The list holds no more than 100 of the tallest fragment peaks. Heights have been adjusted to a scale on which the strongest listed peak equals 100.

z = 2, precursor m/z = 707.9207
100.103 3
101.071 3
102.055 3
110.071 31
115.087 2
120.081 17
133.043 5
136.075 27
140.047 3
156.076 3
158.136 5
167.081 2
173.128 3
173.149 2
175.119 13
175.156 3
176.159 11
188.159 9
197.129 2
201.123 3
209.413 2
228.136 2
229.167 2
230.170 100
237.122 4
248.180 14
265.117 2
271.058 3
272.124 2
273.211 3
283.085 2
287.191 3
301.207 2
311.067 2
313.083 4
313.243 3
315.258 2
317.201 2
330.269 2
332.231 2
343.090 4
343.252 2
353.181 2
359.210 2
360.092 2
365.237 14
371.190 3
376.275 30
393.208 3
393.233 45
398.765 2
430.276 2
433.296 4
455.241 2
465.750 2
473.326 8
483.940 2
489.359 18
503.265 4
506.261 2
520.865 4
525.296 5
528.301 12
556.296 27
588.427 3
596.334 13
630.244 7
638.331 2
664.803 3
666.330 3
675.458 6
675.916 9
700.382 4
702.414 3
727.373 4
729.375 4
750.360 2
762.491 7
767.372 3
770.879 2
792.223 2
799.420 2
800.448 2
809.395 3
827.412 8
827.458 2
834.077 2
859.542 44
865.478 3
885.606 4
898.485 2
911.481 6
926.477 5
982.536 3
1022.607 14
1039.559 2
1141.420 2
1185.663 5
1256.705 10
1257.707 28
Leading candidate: [+229.1629]-YYPSSVLK[+229.1629]
Posterior probability: 99%
Other contenders: -
Modifications: a TMT 6/10/11-plex tag on the N-terminus and a TMT 6/10/11-plex tag on K8
Chemical formula: C62[13C]8H109N11[15N]2O17
Calculated mass: 1413.8273 Da
Bonds covered: 7 of 7
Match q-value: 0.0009
Organism: Nematostella vectensis
Residues whose order the peaks leave open: none
Annotation: 376.275: y1; 489.359: y2; 588.427: y3; 675.458: y4; 762.491: y5; 859.542: y6; 430.276: y6(2+); 1022.607: y7; 393.233: b1; 556.296: b2; 827.412: b5; 926.477: b6; 1039.559: b7; 809.395: b5-H2O; 365.237: a1; 528.301: a2; 799.420: a5; 898.485: a6; 272.124: internal-PSS; 371.190: internal-PSSV; 136.075: Y immonium; 230.170: whole tag

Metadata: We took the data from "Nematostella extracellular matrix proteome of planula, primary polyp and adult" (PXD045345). The biological source of the sample is Nematostella vectensis. Experimental condition: material: decellularized mesoglea (extracellular matrix). Proteins were proteolysed with trypsin. Mass spectrometer: Q Exactive.